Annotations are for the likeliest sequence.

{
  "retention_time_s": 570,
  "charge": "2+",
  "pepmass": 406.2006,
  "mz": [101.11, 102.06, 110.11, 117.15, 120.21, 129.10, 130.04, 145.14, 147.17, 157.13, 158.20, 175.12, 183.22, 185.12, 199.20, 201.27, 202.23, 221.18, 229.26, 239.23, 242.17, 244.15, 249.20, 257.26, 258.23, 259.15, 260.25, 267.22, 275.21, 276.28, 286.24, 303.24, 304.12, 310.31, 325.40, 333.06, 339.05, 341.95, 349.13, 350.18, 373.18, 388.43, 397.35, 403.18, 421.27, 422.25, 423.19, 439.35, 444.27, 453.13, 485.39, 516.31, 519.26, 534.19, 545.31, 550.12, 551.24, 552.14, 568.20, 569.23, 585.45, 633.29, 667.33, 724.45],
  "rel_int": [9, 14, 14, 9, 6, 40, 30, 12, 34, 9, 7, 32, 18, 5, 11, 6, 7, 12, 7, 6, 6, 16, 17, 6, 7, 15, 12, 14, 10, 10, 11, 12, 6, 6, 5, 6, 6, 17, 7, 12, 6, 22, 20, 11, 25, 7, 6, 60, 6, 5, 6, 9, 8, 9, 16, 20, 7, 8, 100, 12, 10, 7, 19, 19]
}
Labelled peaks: [(175.12, "y1 +R"), (276.28, "y2 +T"), (439.35, "y3 +Y"), (568.20, "y4 +E"), (667.33, "y5 +V"), (724.45, "y6 +G"), (145.14, "b2 +SG"), (244.15, "b3 +V"), (373.18, "b4 +E"), (157.13, "y1-H2O"), (258.23, "y2-H2O"), (259.15, "y2-NH3"), (421.27, "y3-H2O"), (117.15, "a2"), (397.35, "precursor-H2O(2+)"), (569.23, "y4 isotope")]
Proposed sequence: SGVEYTR - 0.99
Modified residues: none
Elemental formula: C34H54N10O13
Mass error: -0.7 ppm
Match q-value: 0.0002
Source protein: Semaphorin-4A (SEMA4A, Q9H3S1)
Residues: 411-417
Taxon: Homo sapiens

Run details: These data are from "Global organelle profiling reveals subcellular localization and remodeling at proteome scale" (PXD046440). The study's record names Homo sapiens and Human coronavirus OC43. For digestion, trypsin was used. Mass spectrometer: Orbitrap Fusion Lumos. Fragmentation method: HCD. Expect fragment mass errors of up to 0.5 m/z.